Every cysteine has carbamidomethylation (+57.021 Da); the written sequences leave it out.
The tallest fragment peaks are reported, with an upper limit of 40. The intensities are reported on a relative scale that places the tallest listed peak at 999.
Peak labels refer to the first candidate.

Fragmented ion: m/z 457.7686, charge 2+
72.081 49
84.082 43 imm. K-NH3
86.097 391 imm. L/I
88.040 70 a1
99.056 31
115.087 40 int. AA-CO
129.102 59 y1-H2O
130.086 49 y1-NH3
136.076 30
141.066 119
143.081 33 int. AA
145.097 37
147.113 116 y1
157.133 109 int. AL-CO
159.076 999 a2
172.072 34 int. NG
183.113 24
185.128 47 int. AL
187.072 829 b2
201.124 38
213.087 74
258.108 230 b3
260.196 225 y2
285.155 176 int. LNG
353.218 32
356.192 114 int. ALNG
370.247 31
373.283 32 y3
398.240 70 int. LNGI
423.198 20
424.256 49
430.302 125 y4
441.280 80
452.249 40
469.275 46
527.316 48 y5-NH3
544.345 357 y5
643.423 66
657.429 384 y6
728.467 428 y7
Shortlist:
1) DAALNGILK (confidence 0.99)
Elemental formula: C40H71N11O13; Explained intensity: 87%; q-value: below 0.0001; Protein's organism: Sordaria macrospora; Precursor neutral mass: 913.523 Da

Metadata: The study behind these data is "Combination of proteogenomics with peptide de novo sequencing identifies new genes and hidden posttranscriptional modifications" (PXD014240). The sample material stems from Sordaria macrospora. Enzyme: trypsin.